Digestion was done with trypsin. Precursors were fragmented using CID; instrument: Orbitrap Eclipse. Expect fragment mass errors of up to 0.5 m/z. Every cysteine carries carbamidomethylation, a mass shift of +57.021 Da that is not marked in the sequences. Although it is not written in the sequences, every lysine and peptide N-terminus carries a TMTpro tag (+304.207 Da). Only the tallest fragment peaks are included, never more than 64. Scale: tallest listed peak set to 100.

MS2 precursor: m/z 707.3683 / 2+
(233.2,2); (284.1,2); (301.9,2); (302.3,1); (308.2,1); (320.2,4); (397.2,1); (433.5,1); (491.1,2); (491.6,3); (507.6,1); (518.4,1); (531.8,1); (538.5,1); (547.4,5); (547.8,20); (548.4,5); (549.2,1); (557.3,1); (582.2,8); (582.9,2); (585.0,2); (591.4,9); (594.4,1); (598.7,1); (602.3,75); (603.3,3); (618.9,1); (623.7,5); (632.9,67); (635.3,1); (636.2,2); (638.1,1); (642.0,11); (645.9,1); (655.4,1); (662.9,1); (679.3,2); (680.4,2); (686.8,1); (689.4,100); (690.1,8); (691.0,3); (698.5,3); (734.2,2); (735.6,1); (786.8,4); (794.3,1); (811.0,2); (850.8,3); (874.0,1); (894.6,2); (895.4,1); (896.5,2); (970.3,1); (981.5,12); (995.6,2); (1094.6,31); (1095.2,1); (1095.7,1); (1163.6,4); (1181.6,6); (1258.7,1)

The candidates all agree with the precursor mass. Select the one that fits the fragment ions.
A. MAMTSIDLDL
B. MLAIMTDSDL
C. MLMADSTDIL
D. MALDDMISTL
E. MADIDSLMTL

Choice D, MALDDMISTL.

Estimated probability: 99%
Assigned peaks: 233.2 is y2, 320.2 is y3, 602.3 is b3-H2O, 698.5 is p-H2O 2+, 981.5 is b6, 1094.6 is b7, 1163.6 is b8-H2O, 1181.6 is b8